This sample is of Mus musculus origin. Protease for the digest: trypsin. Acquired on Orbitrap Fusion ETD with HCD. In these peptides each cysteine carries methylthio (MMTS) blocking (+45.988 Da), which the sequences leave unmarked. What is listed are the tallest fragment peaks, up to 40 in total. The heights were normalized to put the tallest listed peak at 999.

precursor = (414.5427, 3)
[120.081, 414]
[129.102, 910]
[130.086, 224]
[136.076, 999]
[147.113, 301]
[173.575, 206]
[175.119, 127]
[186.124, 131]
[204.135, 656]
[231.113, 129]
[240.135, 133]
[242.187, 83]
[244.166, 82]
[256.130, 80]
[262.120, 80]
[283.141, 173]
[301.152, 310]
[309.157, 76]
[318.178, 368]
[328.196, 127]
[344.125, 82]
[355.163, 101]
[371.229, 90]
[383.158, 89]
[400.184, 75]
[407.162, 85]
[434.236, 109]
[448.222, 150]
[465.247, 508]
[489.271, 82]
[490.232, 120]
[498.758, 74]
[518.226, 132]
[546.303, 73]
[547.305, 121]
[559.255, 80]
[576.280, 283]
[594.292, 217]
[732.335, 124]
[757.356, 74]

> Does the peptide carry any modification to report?
No, there is none to report.

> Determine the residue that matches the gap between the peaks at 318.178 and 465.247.
The residue mass of phenylalanine (F) is 147.068, which matches the gap of 147.069.

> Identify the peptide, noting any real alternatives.
IKENYEFNGK
P(correct): 99%
Not ruled out: none

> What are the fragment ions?
- imm F, 120.081
- y1-18, 129.102
- y1-17, 130.086
- imm Y, 136.076
- y1, 147.113
- y2-18, 186.124
- y2, 204.135
- b2, 242.187
- internal FN, 262.120
- y3-17, 301.152
- y3, 318.178
- b3, 371.229
- y4-17, 448.222
- y4, 465.247
- y5-18, 576.280
- y5, 594.292
- y6, 757.356

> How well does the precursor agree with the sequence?
The calculated m/z comes out at 414.5435, for an error of -2.0 ppm.

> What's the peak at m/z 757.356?
m/z 757.356 is y6: the last 6 residues (YEFNGK), charge 1+.